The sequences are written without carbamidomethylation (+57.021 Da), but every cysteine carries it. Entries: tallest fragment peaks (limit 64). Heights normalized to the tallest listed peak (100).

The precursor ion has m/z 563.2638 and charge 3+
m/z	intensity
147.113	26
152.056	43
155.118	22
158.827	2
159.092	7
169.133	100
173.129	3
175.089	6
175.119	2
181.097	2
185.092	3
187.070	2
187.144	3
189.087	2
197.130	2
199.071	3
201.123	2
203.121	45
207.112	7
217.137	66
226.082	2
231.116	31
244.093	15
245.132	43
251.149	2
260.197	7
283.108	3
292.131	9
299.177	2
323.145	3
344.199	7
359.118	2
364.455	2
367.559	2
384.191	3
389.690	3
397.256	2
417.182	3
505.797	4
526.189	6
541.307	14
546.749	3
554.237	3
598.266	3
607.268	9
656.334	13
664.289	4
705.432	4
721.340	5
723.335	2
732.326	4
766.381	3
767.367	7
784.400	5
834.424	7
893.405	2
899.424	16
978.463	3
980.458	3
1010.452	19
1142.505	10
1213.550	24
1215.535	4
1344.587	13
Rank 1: LMVMADQDQDGSHIK 99%
Modifications: none | Formula: C69H114N20O25S2 | Precursor error: -0.6 ppm | Bonds covered: 11 of 14 | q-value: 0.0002 | From protein: DNA topoisomerase 2 top-2 (top-2, Q23670) | Species: Caenorhabditis elegans | Measured neutral mass: 1686.770 Da | Order not shown by the fragments: L1-M2, D6-Q7, G11-S12
Peak labels: {"a2": 217.14, "internal MV-CO": 203.12, "b2": 245.13, "internal MV": 231.12, "y1": 147.11, "y11": 1213.55, "y9-NH3": 1010.45, "y8": 899.42, "internal DQ": 244.09, "y5": 541.31, "y12": 1344.59, "y6": 656.33, "y10": 1142.51, "y11^2+": 607.27, "y2": 260.20, "b3": 344.20, "y7-NH3": 767.37, "y7": 784.40, "y12-NH3^2+": 664.29, "internal VMAD": 417.18, "y7-NH3^2+": 384.19, "y7-H2O": 766.38, "y11-H2O^2+": 598.27, "internal DQD": 359.12, "internal AD": 187.07, "y3": 397.26, "internal HI": 251.15}

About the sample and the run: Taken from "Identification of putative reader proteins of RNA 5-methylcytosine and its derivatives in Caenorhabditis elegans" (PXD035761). The sample is from Caenorhabditis elegans. Recorded for this sample: material: whole worm lysate, RNA bait pulldown; time: gravid adult; medium: NGM plates with E. coli HB101. Digested with trypsin. MS used: Q Exactive. Fragment peaks have been charge-reduced to 1+ wherever their charge could be determined.